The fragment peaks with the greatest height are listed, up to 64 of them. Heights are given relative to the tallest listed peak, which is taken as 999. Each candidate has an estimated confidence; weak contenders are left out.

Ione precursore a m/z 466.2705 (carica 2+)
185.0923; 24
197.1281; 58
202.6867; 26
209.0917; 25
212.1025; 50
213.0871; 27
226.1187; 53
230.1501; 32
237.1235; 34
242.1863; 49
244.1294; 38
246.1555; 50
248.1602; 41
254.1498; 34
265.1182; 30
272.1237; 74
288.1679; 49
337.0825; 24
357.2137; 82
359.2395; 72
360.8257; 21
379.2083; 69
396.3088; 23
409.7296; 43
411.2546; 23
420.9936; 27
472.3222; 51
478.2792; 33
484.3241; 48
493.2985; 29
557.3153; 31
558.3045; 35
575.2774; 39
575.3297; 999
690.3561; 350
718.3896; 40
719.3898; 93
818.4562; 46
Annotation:
379.2083 y3
478.2792 y4
575.3297 y5
288.1679 y5++
690.3561 y6
818.4562 y7
409.7296 y7++
242.1863 b2
357.2137 b3
558.3045 y5-NH3
185.0923 internal-DP-CO
197.1281 internal-PV
213.0871 internal-DP
244.1294 internal-KD
254.1498 internal-PVG
Peptide: IKDPVGFR, high, 99%
PTMs: none
Explained intensity: 67%
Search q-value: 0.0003
Source protein: Adenine phosphoribosyltransferase (apt, Q8KFM9)
Residues: 27-34
Cleavage: one end was not made by the enzyme
Stretches of unproven order: G6-R8

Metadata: Derived from Chlorobaculum tepidum TLS. Sample conditions: material: whole cell lysate; time: 40 hours post incubation. Protein cleavage by trypsin. Dissociation method: HCD.